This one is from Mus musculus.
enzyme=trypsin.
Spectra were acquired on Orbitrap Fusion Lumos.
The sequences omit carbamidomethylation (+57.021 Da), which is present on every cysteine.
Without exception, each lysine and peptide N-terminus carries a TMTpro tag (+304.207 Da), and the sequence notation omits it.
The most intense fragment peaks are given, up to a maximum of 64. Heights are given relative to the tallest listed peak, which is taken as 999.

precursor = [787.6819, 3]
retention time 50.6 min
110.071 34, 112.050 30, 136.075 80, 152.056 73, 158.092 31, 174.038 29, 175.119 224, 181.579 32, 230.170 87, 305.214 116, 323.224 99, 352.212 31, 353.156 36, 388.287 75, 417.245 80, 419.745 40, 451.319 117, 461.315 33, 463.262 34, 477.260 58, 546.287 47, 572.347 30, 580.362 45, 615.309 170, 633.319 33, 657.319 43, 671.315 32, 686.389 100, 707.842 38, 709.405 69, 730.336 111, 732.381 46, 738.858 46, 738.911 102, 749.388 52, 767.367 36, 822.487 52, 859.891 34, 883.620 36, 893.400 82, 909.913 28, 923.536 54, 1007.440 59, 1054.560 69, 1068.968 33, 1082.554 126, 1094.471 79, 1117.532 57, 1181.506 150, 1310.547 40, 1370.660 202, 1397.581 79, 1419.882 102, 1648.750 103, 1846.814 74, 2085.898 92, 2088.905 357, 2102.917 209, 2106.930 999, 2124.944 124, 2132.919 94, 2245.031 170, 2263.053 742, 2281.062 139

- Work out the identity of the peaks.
  175.12,y1
417.25,y3
546.29,y4
461.32,b1
352.21,b3 2+
477.26,b5 2+
1082.55,b6
1370.66,b9
767.37,b10 2+
1648.75,b11
158.09,y1-NH3
615.31,y5-H3PO4
730.34,y6-H3PO4
893.40,y7-H3PO4
1007.44,y8-H3PO4
1094.47,y9-H3PO4
1181.51,y10-H3PO4
1310.55,y11-H3PO4
1397.58,y12-H3PO4
572.35,b2-NH3
686.39,b3-NH3
1846.81,b13-H3PO4
1054.56,a6
136.08,immonium Y
305.21,cleaved tag

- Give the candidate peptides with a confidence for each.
  RQNYSESSNYDS[+79.9663]ELER - near certain

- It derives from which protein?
  Transcriptional regulator ATRX (Atrx, Q61687), residues 790 to 805.